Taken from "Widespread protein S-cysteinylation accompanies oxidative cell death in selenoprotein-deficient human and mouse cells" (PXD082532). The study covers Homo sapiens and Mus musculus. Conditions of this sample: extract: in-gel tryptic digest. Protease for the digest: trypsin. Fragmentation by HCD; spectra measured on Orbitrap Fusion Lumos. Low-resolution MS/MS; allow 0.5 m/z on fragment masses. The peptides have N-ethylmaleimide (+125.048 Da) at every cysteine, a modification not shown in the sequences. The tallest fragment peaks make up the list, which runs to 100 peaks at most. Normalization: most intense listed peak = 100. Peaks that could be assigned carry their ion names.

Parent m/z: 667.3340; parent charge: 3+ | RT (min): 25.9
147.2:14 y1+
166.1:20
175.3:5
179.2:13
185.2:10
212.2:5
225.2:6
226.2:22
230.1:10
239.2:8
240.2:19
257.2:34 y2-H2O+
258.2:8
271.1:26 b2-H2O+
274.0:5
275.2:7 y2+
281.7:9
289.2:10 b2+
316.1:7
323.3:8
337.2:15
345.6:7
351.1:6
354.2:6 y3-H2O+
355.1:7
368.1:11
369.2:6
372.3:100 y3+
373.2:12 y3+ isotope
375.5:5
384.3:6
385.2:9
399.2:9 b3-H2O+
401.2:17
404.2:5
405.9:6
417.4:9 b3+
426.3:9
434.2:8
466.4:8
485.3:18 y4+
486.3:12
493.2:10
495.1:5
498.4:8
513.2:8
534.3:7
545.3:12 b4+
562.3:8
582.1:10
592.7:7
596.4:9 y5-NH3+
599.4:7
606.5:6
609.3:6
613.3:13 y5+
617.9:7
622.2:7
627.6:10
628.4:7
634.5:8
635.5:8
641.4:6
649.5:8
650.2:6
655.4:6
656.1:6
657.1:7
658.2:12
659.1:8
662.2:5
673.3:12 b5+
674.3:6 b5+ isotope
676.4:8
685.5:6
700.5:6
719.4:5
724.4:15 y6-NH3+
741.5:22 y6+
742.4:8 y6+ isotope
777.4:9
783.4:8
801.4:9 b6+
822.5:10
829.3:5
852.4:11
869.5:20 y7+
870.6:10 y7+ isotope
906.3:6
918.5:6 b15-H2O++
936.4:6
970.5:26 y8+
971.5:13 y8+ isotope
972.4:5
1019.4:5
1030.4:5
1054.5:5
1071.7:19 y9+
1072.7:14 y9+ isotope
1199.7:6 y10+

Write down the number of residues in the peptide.
16 residues.

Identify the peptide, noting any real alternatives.
(+42.01)-VM(+15.99)QQQQQTTQQQLPQK
Confidence: 85%
Competing matches: none of these (15%)

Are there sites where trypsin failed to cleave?
Missed sites: 0.

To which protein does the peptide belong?
Splicing factor 3A subunit 1 (SF3A1, Q15459, Homo sapiens), residues 116 to 131.

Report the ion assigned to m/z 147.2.
m/z: 147.2 | Ion: y1+ | Description: the last residue (K), charge 1+